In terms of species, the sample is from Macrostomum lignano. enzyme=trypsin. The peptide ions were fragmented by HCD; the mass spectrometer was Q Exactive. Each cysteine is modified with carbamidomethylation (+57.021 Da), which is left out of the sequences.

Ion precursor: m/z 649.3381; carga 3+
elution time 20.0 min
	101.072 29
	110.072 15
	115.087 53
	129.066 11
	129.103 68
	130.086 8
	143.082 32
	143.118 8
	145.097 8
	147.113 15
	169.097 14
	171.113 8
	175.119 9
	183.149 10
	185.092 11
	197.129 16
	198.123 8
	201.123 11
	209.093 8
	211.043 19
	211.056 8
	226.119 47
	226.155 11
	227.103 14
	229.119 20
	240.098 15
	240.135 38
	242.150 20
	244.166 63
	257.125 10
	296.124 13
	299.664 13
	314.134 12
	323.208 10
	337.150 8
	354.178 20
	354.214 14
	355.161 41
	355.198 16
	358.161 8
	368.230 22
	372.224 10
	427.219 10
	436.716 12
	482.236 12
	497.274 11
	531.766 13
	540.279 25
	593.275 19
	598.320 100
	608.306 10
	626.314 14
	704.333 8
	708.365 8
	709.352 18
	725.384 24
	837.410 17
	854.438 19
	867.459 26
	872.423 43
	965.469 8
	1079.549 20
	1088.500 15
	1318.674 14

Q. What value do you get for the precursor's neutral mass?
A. In daltons, 1944.992, from (m/z − 1.00728) × 3.

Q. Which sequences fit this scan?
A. AAVEEKPAAPQQQPEQPK
Posterior probability: 99%

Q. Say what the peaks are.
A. 101.07 -> immonium Q; 115.09 -> a2; 129.10 -> y1-H2O; 130.09 -> y1-NH3; 143.08 -> b2; 143.12 -> int(AV-CO); 147.11 -> y1; 169.10 -> int(PA); 171.11 -> int(AV); 198.12 -> int(PQ-CO); 201.12 -> int(VE-CO); 209.09 -> int(PE-H2O); 226.12 -> int(PQ); 226.16 -> y2-H2O; 227.10 -> int(PE); 229.12 -> int(VE); 240.14 -> int(PAA); 242.15 -> b3; 244.17 -> y2; 257.13 -> int(QQ); 299.66 -> y5^2; 337.15 -> int(QPE-H2O); 354.18 -> int(PQQ); 354.21 -> y3-H2O; 355.16 -> int(QPE); 355.20 -> y3-NH3; 358.16 -> int(VEE); 368.23 -> int(KPAA); 372.22 -> y3; 482.24 -> int(PQQQ); 531.77 -> y9-NH3^2; 540.28 -> y9^2; 598.32 -> y5; 709.35 -> y6-NH3; 725.38 -> b7; 837.41 -> y7-NH3; 854.44 -> y7; 867.46 -> b9; 965.47 -> y8-NH3; 1079.55 -> y9; 1318.67 -> y12
Probable co-eluting peptide: LPSEPAANSGNNK (2+), giving 427.22 -> b4; 704.33 -> y7; 872.42 -> y9; 1088.50 -> y11